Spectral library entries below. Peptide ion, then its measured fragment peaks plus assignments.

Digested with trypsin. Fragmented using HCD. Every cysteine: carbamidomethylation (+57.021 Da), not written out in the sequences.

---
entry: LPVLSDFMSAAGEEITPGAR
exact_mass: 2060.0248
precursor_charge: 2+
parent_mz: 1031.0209
mzs: [169.134,175.119,183.149,197.128,211.144,282.217,292.201,310.212,310.248,316.149,350.135,379.233,383.205,395.302,397.245,400.230,423.296,463.220,492.320,494.262,501.278,510.331,512.271,594.261,607.344,614.366,625.356,631.343,641.333,659.338,714.384,743.407,744.420,772.424,790.384,791.399,872.445,903.470,929.468,972.501,974.485,975.472,1000.502,1061.527,1071.538,1132.569,1140.561,1158.573,1289.615,1436.685,1439.711,1551.703,1595.703,1620.740,1621.729,1622.707,1638.744,1641.710,1734.811,1751.822,1752.824,1850.893,1851.924,1852.879]
intensities: [23,11,29,36,64,7,8,92,3,3,5,14,11,20,17,73,27,6,3,5,33,9,20,5,7,18,23,6,3,16,3,24,18,11,7,3,7,6,63,3,9,7,64,3,45,3,5,100,64,56,3,42,3,7,10,5,91,12,3,48,57,19,21,12]
ann: ["internal PV-CO","y1","a2","internal PV","b2","a3","b3-H2O","b3",null,"internal LSD","internal SDF",null,"y4-NH3","a4","internal PVLS","y4","b4","internal LSDF","b5-H2O",null,"y5","b5","internal PVLSD",null,"b6-H2O","y6","b6",null,null,"internal PVLSDF",null,"y7",null,"b7",null,null,"y8","b8","y9",null,"y19^2+",null,"y10","b10","y11","b11","y12-H2O","y12","y13","y14",null,"y15",null,"y16-H2O","y16-NH3",null,"y16",null,"y17-NH3","y17","y17 M+1","y18",null,null]
Confidence: very high